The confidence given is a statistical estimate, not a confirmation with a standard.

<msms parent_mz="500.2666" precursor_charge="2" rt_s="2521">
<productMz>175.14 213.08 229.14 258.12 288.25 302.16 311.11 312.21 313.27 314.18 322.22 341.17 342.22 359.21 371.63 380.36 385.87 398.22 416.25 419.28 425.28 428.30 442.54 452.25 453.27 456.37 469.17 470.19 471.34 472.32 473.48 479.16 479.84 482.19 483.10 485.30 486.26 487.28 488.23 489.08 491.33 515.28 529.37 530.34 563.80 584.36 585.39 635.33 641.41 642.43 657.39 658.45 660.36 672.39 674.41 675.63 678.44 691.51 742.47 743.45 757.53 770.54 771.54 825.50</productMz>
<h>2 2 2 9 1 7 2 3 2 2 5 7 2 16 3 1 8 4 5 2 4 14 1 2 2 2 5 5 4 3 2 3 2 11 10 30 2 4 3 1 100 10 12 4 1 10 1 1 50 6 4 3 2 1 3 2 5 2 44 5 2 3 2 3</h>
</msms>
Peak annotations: y1 +R 175.14; y2 +F 322.22; y3 +Y 485.30; y4 +V 584.36; y5 +G 641.41; y6 +T 742.47; y7^2 +L 428.30; b3 +SGL 258.12; b4 +T 359.21; b5 +G 416.25; b6 +V 515.28; b7 +Y 678.44; b8 +F 825.50; b4-H2O 341.17; b5-H2O 398.22; b7-H2O 660.36; a6 487.28; prec-H2O^2 491.33; y3 M+1 486.26; y4 M+1 585.39; y5 M+1 642.43; y6 M+1 743.45
Putative IDs:
1. SGLTGVYFR | 99%
Mods: none
Calculated monoisotopic mass: 998.5185 Da
Mass error: +0.1 ppm
Matched intensity: 71%
Residues whose order the peaks leave open: S1-G2

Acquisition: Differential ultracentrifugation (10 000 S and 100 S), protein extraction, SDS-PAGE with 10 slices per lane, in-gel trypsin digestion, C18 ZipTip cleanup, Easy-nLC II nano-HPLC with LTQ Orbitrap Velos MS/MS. Recorded for this sample: run type: fraction series; organism: Methanosaeta and Candidatus Velamenicoccus archaeovorus (enrichment culture); material: cells; medium: methanogenic medium with limonene as carbon source; extract: 10 000 S pellet (10kS cells); fraction: gel slice 01. Proteins were proteolysed with trypsin. Spectra from LTQ Orbitrap Velos, fragmentation method CID. MS2 resolution: low (0.5 m/z tolerance).